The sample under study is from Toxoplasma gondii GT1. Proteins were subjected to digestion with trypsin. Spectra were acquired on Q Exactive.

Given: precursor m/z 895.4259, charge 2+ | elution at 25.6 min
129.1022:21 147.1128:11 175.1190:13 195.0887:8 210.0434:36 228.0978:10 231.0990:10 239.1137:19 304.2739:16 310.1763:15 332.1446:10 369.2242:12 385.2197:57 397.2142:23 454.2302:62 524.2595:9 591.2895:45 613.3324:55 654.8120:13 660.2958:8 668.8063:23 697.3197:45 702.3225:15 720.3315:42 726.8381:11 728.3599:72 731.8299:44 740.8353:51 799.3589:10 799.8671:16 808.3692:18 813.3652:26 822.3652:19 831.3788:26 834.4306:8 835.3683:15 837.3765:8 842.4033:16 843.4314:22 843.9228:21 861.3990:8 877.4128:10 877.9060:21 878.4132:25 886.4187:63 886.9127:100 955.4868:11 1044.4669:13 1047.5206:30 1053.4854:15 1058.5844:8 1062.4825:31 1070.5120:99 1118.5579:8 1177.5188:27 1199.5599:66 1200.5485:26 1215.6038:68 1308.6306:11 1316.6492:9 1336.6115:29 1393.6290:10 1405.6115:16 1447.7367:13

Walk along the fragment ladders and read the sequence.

Since the precursor at m/z 895.4259 has charge 2+, its neutral mass is 1788.837 Da.

The y-ion series, read from the C-terminus, with a start of 19.018 (water plus a proton):
y1 147.1128: +128.0950 = K
y2 310.1763: +163.0635 = Y
y3 397.2142: +87.0379 = S
y4 454.2302: +57.0160 = G
y5 591.2895: +137.0593 = H
y6 720.3315: +129.0420 = E
y7 835.3683: +115.0368 = D
y9 1062.4825: +227.1142 = perhaps L/I + N, or Q + V (order unknown)
y10 1177.5188: +115.0363 = D
y12 1405.6115: +228.0927 = perhaps D + L/I, or E + V, or M + P, or N + N (order unknown)
From the final y ion to the whole peptide (MH+): 384.23 = a gap of unknown composition

b ladder, read from the N-terminal end, beginning with a proton (1.007):
b? 385.2197: +384.2124 = a gap of unknown composition
b? 613.3324: +228.1127 = perhaps D + L/I, or E + V, or M + P (order unknown)
b? 728.3599: +115.0275 = D
b? 842.4033: +114.0434 = N
b? 955.4868: +113.0835 = L/I
b? 1070.5120: +115.0252 = D
b? 1199.5599: +129.0479 = E
b? 1336.6115: +137.0516 = H
b? 1393.6290: +57.0175 = G
From the final b ion to the full peptide (MH+, water subtracted): 378.20 = a gap of unknown composition

What the steps support is <gap 384.2124><gap 228.1127>DNLDEHGSYK; they leave the rest open. L stands for leucine or isoleucine, which have the same mass.

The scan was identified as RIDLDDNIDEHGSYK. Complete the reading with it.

384.2124: RID, 384.212 by calculation
228.1127: LD, 228.111 by calculation
Whole peptide: calculated 1788.828 Da, measured 1788.837.

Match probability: 99%
Assignments: 147.1128 y1, 310.1763 y2, 397.2142 y3, 454.2302 y4, 591.2895 y5, 720.3315 y6, 835.3683 y7, 1062.4825 y9, 1177.5188 y10, 1405.6115 y12, 385.2197 b3, 613.3324 b5, 728.3599 b6, 842.4033 b7, 955.4868 b8, 1070.5120 b9, 1199.5599 b10, 1336.6115 b11, 668.8063 b11^2, 1393.6290 b12, 697.3197 b12^2, 740.8353 b13^2, 822.3652 b14^2, 129.1022 y1-18, 702.3225 y6-18, 1044.4669 y9-18, 808.3692 y14-18^2, 1053.4854 b9-17, 660.2958 b11-17^2, 731.8299 b13-18^2, 813.3652 b14-18^2, 886.4187 precursor-18^2, 886.9127 precursor-17^2, 195.0887 internal HG